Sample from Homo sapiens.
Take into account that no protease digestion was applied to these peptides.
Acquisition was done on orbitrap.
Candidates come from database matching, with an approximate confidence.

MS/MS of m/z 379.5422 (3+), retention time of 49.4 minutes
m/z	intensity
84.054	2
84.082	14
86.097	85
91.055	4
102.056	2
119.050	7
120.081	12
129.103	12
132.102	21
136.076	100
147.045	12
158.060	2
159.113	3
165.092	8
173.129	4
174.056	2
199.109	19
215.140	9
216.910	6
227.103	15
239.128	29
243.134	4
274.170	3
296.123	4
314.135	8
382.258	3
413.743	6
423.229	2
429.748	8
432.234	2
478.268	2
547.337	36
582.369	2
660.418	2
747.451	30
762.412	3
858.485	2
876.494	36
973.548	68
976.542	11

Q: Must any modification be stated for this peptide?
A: Negative.

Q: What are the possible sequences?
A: YPESIPRKF - firm, 99%

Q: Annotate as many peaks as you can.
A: {"Y immonium": 136.076, "L/I immonium": 86.097, "y8": 973.548, "y4": 547.337, "y7": 876.494, "y6": 747.451, "int PE-CO": 199.109, "int PE": 227.103, "K-NH3 immonium": 84.082, "F immonium": 120.081, "int PES": 314.135, "y7-H2O^2+": 429.748, "int PES-H2O": 296.123, "y4^2+": 274.170, "int PRK": 382.258, "y5": 660.418, "y7-H2O": 858.485, "E immonium": 102.056, "y8-H2O^2+": 478.268}

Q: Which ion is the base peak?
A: The ion at m/z 136.076 is Y immonium, corresponding to the immonium ion of tyrosine.

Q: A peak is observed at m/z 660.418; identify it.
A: m/z 660.418 is y5: the last 5 residues (IPRKF), charge 1+.

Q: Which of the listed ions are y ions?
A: y4, y5, y6, y7 and y8.

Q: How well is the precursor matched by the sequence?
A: Against the calculated m/z of 379.5415, the error is +1.9 ppm.